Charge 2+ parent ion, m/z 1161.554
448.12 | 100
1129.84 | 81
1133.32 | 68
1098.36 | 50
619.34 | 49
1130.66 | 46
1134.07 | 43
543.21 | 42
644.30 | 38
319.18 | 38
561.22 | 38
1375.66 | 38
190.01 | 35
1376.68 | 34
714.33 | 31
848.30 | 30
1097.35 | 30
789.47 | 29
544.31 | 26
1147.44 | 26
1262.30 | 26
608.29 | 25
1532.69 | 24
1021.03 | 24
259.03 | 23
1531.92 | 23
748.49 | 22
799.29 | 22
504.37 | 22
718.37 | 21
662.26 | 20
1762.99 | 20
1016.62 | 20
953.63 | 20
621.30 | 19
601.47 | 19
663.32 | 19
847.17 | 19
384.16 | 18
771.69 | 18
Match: (+42.01)-M(+15.99)EEITEGVNNMNLAVDTQKK
Confidence: 99%
Close rivals: none
Modified residues: acetylation on the N-terminus and oxidation on M1
Chemical formula: C95H160N26O37S2
Theoretical neutral mass: 2321.0879 Da
Matched intensity: 47%
Protein match: Alba DNA/RNA-binding protein (IRP5, Q9LP53)
Protein positions: 1-20
Protein's organism: Arabidopsis thaliana
Peak assignments:
| m/z | ion |
|---|---|
| 448.12 | b3 |
| 619.34 | y5 |
| 543.21 | b4-H2O |
| 644.30 | b5-H2O |
| 319.18 | b2 |
| 561.22 | b4 |
| 1375.66 | y12 |
| 190.01 | b1 |
| 1376.68 | y12 isotope |
| 848.30 | b7 |
| 789.47 | y7 |
| 1147.44 | a10 or y10 |
| 1531.92 | y14 |
| 504.37 | y4 |
| 718.37 | y6 |
| 662.26 | b5 |
| 1016.62 | y9 |

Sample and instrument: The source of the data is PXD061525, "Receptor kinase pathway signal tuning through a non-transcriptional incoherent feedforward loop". The sample was prepared from Arabidopsis thaliana. Experimental condition: treatment: CLE45 peptide; material: roots; dose: 20 nM; time: 3 h treatment; extract: anti-GFP immunoprecipitate, gel lane 15-250 kDa. Proteolysis: trypsin. The experiment used Orbitrap Fusion as its mass spectrometer. Fragment masses are of low resolution, good to about 0.5 m/z.